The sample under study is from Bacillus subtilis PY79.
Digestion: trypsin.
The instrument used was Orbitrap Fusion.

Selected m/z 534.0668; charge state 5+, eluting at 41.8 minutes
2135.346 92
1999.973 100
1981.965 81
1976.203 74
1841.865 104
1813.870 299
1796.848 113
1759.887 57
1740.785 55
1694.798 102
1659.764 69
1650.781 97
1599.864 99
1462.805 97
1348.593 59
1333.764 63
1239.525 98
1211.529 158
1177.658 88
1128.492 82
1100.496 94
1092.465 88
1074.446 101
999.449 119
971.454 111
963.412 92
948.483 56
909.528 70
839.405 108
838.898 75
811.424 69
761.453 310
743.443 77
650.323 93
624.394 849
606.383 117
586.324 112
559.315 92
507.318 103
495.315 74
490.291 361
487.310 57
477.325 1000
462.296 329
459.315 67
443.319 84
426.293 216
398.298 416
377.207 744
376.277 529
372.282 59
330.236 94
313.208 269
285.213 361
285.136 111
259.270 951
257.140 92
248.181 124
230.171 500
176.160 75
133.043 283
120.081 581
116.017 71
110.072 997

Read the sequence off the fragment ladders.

For the precursor at m/z 534.0668 in charge state 5+, the neutral mass is 2665.298 Da.

y series (read from the C-terminus; start 19.018, water plus a proton):
y1 376.277: +357.259 = K(+229.16)
y2 477.325: +101.048 = T
y3 624.394: +147.069 = F
y4 761.453: +137.059 = H
y? 1177.658: +416.205 = a gap that this step does not resolve
y? 1333.764: +156.106 = R
y? 1462.805: +129.041 = E
y? 1599.864: +137.059 = H
y? 1759.887: +160.023 = C(+57.02)
From: last y ion; to: whole peptide (MH+); difference: 906.42 = a gap that this step does not resolve

With a proton (1.007) as the starting point, the b ladder from the N-terminus reads:
b1 377.207: +376.200 = M(+15.99) with the terminal +229.16
b2 490.291: +113.084 = L/I
b3 650.323: +160.032 = C(+57.02)

b 650.323 plus y 1759.887 differs from the neutral mass plus two protons by 257.10 = a gap that may be A + W, or C(+57.02) + P, or E + Q (this step gives no order)

Combined: [+229.1629]-M[+15.9949]LC[+57.0215][257.10 Da]C[+57.0215]HER[416.205 Da]HFTK[+229.1629]. These steps give only the mass of each gap. Leu and Ile weigh the same, so both are written L.

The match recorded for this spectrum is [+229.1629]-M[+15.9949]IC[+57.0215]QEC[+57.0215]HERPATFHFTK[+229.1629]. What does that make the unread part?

- QE: calculated 257.101, observed 257.10
- PATF: calculated 416.206, observed 416.205
The peptide's calculated mass is 2665.297 Da.

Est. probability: 0.99
What each peak is: 477.33 y2, 110.07 immonium H, 624.39 y3, 377.21 b1, 120.08 immonium F, 376.28 y1, 230.17 intact tag, 490.29 b2, 462.30 a2, 761.45 y4, 133.04 immonium C(cam), 426.29 b2-CH4SO, 606.38 y3-H2O, 586.32 b3-CH4SO, 285.14 internal FH, 1841.87 b13-CH4SO, 1694.80 b12-CH4SO, 1999.97 y14-NH3, 1599.86 y11, 1462.81 y10, 650.32 b3, 257.14 internal FH-CO, 1177.66 y8, 743.44 y4-H2O, 459.32 y2-H2O, 1333.76 y9, 1759.89 y12, 1740.79 b12-H2O